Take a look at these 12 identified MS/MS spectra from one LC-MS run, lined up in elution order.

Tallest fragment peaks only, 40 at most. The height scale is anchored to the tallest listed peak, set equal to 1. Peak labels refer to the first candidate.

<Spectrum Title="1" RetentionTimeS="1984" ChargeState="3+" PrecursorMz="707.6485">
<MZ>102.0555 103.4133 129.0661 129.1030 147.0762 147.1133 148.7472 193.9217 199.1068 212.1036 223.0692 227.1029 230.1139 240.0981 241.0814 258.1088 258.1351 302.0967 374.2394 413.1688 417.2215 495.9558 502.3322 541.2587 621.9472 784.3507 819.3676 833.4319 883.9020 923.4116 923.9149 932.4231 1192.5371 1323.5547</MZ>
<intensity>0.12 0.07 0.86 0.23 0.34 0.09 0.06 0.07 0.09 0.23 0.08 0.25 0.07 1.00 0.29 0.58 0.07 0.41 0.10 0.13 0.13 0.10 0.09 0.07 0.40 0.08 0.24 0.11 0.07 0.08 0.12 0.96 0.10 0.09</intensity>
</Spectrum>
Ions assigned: 102.0555 [a1]; 129.1030 [y1-H2O]; 147.1133 [y1]; 199.1068 [internal-PE-CO]; 227.1029 [internal-PE]; 230.1139 [a2]; 240.0981 [b2-H2O]; 241.0814 [b2-NH3]; 258.1088 [b2]; 374.2394 [y3]; 413.1688 [internal-PEAD]; 417.2215 [y7^2+]; 502.3322 [y4]; 541.2587 [internal-PEADK]; 621.9472 [y16^3+]; 819.3676 [y14^2+]; 833.4319 [y7]; 883.9020 [y15^2+]; 923.4116 [y16-H2O^2+]; 923.9149 [y16-NH3^2+]; 932.4231 [y16^2+]; 1192.5371 [y10]; 1323.5547 [y11]
Peptide matches:
- EQPEADKMDEDTDDKNLK [near certain, 99%]
Modifications: none
Calculated monoisotopic mass: 2119.9216 Da
Neutral mass: 2119.924 Da

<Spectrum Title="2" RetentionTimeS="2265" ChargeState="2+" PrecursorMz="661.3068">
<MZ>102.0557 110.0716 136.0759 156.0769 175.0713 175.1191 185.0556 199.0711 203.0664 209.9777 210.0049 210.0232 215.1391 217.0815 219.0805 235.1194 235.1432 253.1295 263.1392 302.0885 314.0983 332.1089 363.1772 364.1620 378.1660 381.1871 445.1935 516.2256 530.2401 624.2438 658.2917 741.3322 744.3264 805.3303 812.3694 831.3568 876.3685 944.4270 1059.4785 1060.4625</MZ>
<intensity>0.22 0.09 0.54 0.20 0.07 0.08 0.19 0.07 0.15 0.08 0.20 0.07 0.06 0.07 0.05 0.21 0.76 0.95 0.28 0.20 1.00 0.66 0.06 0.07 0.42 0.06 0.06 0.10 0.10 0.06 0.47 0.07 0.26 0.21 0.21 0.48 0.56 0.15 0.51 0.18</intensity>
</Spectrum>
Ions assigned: 102.0557 [immonium E]; 110.0716 [immonium H]; 136.0759 [immonium Y]; 175.1191 [y1]; 235.1432 [a2]; 263.1392 [b2]; 378.1660 [b3]; 530.2401 [y9^2+]; 744.3264 [y6]; 831.3568 [y7]; 1059.4785 [y9]
Peptide matches:
- YVDLSSEESHR [near certain, 99%]
Modifications: none
Calculated monoisotopic mass: 1320.5946 Da
Neutral mass: 1320.599 Da

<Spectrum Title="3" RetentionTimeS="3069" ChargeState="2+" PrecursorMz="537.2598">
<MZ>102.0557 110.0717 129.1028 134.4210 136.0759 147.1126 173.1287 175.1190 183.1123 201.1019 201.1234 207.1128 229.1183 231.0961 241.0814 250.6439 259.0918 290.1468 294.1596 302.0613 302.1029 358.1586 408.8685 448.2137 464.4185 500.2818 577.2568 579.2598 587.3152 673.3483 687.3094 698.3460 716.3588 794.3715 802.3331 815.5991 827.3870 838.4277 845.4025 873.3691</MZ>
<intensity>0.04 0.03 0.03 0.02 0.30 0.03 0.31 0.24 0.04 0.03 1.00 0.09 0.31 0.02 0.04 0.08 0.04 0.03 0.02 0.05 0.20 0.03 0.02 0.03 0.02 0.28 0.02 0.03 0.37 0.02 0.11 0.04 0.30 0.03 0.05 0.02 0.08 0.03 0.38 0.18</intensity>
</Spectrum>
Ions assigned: 102.0557 [immonium E]; 175.1190 [y1]; 201.1234 [a2]; 229.1183 [b2]; 231.0961 [internal-EE-CO]; 241.0814 [internal-EE-H2O]; 250.6439 [y4^2+]; 259.0918 [internal-EE]; 290.1468 [y2]; 294.1596 [y5^2+]; 358.1586 [b3]; 500.2818 [y4]; 587.3152 [y5]; 698.3460 [y6-H2O]; 716.3588 [y6]; 827.3870 [y7-H2O]; 845.4025 [y7]
Peptide matches:
- DLEESPLDR [near certain, 99%]
Modifications: none
Calculated monoisotopic mass: 1072.5037 Da
Neutral mass: 1072.505 Da

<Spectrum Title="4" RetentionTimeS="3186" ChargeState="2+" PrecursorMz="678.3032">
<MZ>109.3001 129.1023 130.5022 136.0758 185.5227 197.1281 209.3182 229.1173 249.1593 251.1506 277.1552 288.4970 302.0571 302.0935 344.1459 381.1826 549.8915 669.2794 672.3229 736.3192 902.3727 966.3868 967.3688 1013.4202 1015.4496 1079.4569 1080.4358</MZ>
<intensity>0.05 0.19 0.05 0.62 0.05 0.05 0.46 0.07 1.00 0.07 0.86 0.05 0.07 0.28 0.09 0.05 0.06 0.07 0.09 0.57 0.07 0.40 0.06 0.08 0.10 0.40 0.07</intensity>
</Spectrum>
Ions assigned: 129.1023 [y1-H2O]; 136.0758 [immonium Y]; 229.1173 [internal-ID]; 249.1593 [a2]; 277.1552 [b2]; 344.1459 [internal-IDD]; 381.1826 [y3]; 672.3229 [y6-CH4SO]; 736.3192 [y6]; 902.3727 [y8-CH4SO]; 1079.4569 [y9]
Peptide matches:
- LYIDDPEEM[Oxidation]SK [very likely, 90%]
Modifications: oxidation on M9
Calculated monoisotopic mass: 1354.5962 Da
Neutral mass: 1354.592 Da

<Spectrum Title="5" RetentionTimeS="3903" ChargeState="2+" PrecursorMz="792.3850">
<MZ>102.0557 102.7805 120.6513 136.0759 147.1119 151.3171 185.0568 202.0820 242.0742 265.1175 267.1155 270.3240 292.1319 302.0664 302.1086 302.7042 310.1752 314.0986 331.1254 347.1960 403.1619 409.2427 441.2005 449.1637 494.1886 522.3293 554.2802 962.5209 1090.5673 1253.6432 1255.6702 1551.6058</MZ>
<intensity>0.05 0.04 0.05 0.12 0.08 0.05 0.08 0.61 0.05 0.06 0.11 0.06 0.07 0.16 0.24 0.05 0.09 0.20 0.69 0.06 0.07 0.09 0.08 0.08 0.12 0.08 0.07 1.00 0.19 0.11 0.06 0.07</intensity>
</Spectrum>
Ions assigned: 102.0557 [immonium E]; 136.0759 [immonium Y]; 147.1119 [y1]; 185.0568 [b2-NH3]; 202.0820 [b2]; 310.1752 [y2]; 314.0986 [b3-NH3]; 331.1254 [b3]; 409.2427 [y3]; 441.2005 [internal-PDEV]; 494.1886 [b4]; 522.3293 [y4]; 554.2802 [internal-PDEVI]; 962.5209 [y8]; 1090.5673 [y9]; 1253.6432 [y10]
Peptide matches:
- SNEYQPDEVIVYK [near certain, 99%]
Modifications: none
Calculated monoisotopic mass: 1582.7515 Da
Neutral mass: 1582.755 Da

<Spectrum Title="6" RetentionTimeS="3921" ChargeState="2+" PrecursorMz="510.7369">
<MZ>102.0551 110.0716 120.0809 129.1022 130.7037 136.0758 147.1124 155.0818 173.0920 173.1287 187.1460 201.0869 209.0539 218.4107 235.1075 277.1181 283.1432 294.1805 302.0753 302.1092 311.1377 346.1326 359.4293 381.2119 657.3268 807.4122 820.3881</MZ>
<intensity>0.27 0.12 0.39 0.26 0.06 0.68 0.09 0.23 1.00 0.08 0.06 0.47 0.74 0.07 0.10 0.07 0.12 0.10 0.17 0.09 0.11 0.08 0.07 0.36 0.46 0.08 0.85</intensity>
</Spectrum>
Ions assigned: 102.0551 [immonium E]; 120.0809 [immonium F]; 129.1022 [y1-H2O]; 136.0758 [immonium Y]; 147.1124 [y1]; 173.0920 [a2]; 201.0869 [b2]; 235.1075 [internal-SF]; 277.1181 [internal-FE]; 283.1432 [internal-YF-CO]; 294.1805 [y2]; 311.1377 [internal-YF]; 381.2119 [y3]; 657.3268 [y5]; 820.3881 [y6]
Peptide matches:
- AEYFESFK [near certain, 99%]
Modifications: none
Calculated monoisotopic mass: 1019.4600 Da
Protein: Endoglucanase 8 (CEL1, Q9CAC1)
Organism: Arabidopsis thaliana
Neutral mass: 1019.459 Da

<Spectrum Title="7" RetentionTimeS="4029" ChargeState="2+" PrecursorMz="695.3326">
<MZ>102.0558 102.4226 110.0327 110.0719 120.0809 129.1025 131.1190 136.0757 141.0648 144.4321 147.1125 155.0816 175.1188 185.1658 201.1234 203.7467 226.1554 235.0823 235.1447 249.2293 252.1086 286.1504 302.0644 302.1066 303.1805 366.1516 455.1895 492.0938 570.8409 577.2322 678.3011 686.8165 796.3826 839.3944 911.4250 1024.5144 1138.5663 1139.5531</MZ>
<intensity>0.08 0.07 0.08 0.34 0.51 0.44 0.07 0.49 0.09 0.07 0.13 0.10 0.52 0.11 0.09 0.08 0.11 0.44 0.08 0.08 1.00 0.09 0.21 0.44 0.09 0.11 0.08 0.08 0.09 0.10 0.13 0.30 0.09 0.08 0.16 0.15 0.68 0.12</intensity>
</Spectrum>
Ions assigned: 110.0719 [immonium H]; 136.0757 [immonium Y]; 175.1188 [y1]; 235.0823 [b2-NH3]; 252.1086 [b2]; 366.1516 [b3]; 577.2322 [b5-NH3]; 686.8165 [p-NH3^2+]; 911.4250 [y7]; 1024.5144 [y8]; 1138.5663 [y9]
Peptide matches:
- NHNLDMDVLYR [very likely, 90%]
Modifications: none
Calculated monoisotopic mass: 1388.6507 Da
Neutral mass: 1388.651 Da

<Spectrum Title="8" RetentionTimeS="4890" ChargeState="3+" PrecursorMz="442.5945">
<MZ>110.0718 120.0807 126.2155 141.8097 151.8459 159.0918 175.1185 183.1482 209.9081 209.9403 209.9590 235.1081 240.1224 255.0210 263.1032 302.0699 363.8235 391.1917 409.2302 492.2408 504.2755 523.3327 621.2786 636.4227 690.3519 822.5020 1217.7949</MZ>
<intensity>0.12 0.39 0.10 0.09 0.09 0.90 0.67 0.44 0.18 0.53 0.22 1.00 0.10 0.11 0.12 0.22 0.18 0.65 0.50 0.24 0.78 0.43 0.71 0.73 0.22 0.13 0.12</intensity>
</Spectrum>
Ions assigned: 159.0918 [immonium W]; 175.1185 [y1]; 391.1917 [y3]; 504.2755 [y4]; 523.3327 [b5]; 636.4227 [b6]; 690.3519 [y5]; 822.5020 [b7]
Peptide matches:
- GLRPVLWLSER [near certain, 99%]
Modifications: none
Calculated monoisotopic mass: 1324.7616 Da
Neutral mass: 1324.762 Da

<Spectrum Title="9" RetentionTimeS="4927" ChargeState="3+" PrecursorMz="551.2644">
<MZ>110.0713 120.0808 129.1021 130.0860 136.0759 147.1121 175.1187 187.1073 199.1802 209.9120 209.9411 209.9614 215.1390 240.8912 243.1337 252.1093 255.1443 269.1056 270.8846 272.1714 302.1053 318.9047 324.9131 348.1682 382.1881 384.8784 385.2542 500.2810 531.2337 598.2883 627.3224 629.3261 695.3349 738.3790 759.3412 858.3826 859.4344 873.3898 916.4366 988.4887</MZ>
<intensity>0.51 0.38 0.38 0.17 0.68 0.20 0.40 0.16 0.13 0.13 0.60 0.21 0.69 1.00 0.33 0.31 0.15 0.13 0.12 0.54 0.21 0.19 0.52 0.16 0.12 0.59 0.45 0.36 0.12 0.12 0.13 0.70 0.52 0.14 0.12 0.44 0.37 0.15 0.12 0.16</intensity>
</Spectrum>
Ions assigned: 110.0713 [immonium H]; 120.0808 [immonium F]; 129.1021 [y1-H2O]; 130.0860 [y1-NH3]; 136.0759 [immonium Y]; 147.1121 [y1]; 269.1056 [b2]; 348.1682 [y7^2+]; 382.1881 [b3]; 598.2883 [y6]; 695.3349 [y7]; 858.3826 [b7]
Peptide matches:
- MHLFDVDVPGGSSYK [very likely, 90%]
Modifications: none
Calculated monoisotopic mass: 1650.7712 Da
Neutral mass: 1650.771 Da

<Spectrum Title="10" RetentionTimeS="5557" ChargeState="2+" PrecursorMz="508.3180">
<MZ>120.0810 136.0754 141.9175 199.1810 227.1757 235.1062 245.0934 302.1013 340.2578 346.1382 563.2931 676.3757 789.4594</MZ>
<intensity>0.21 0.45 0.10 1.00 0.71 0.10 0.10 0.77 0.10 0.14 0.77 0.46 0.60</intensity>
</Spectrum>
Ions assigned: 120.0810 [immonium F]; 199.1810 [a2]; 227.1757 [b2]; 235.1062 [internal-FS]; 340.2578 [b3]; 563.2931 [y5]; 676.3757 [y6]; 789.4594 [y7]
Peptide matches:
- LILIGFSPR [very likely, 90%]
Modifications: none
Calculated monoisotopic mass: 1014.6226 Da
Neutral mass: 1014.621 Da

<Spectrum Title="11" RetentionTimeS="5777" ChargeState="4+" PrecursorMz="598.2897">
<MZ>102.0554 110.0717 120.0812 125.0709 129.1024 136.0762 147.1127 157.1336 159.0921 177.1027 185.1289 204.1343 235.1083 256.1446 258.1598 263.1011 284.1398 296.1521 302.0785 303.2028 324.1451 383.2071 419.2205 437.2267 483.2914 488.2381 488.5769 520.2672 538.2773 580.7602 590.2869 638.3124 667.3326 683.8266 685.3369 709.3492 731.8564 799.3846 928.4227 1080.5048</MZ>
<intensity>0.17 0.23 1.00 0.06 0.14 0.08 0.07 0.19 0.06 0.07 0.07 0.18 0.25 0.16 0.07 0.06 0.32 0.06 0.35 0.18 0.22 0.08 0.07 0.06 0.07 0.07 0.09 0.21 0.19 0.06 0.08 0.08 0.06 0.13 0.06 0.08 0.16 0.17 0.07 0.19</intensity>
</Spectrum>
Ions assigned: 102.0554 [immonium E]; 110.0717 [immonium H]; 120.0812 [immonium F]; 129.1024 [y1-H2O]; 136.0762 [immonium Y]; 147.1127 [y1]; 159.0921 [immonium W]; 204.1343 [y2]; 235.1083 [internal-FS]; 256.1446 [internal-PW-CO]; 284.1398 [internal-PW]; 296.1521 [a2]; 303.2028 [y3]; 324.1451 [b2]; 383.2071 [internal-PWV]; 419.2205 [b3-H2O]; 437.2267 [b3]; 488.2381 [y13^3+]; 488.5769 [y13^3+ 13C]; 520.2672 [b4-H2O]; 538.2773 [b4]; 590.2869 [y11^2+]; 638.3124 [y6]; 667.3326 [b5-H2O]; 685.3369 [b5]; 709.3492 [y7]; 731.8564 [y13^2+]; 799.3846 [b6]; 928.4227 [b7]; 1080.5048 [y10]
Peptide matches:
- HWITFNEPWVFSHAGYDVGK [near certain, 99%]
Modifications: none
Calculated monoisotopic mass: 2389.1280 Da
Neutral mass: 2389.130 Da

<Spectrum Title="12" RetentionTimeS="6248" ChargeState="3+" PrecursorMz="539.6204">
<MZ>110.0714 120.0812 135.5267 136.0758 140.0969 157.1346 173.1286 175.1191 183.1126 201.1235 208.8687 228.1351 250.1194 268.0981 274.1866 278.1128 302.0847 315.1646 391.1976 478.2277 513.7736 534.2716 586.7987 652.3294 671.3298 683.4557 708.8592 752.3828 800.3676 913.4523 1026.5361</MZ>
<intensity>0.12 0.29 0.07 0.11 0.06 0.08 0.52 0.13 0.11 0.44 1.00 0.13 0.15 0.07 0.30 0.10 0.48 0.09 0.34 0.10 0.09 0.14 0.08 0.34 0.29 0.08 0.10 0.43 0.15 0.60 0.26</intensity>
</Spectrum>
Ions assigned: 110.0714 [immonium H]; 136.0758 [immonium Y]; 173.1286 [a2]; 175.1191 [y1]; 183.1126 [b2-H2O]; 201.1235 [b2]; 228.1351 [internal-LN]; 250.1194 [internal-NY-CO]; 274.1866 [y2]; 278.1128 [internal-NY]; 315.1646 [internal-SLN]; 391.1976 [internal-LNY]; 478.2277 [internal-SLNY]; 513.7736 [y8^2+]; 534.2716 [y4]; 586.7987 [y9-NH3^2+]; 652.3294 [y10^2+]; 671.3298 [y5]; 708.8592 [y11^2+]; 752.3828 [y12^2+]; 800.3676 [y6]; 913.4523 [y7]; 1026.5361 [y8]
Peptide matches:
- ISLNYLLEHMEVR [near certain, 99%]
Modifications: none
Calculated monoisotopic mass: 1615.8392 Da
Neutral mass: 1615.839 Da

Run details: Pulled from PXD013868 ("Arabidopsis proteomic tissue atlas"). Material from Arabidopsis thaliana was analysed. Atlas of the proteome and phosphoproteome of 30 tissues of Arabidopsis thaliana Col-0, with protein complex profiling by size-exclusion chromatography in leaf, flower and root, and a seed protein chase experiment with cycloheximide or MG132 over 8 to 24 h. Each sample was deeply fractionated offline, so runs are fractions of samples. Recorded for this sample: strain: Columbia-0; genotype: wild type. Enzymatic digestion was performed using trypsin. Mass spectrometer Q Exactive HF, fragmentation HCD.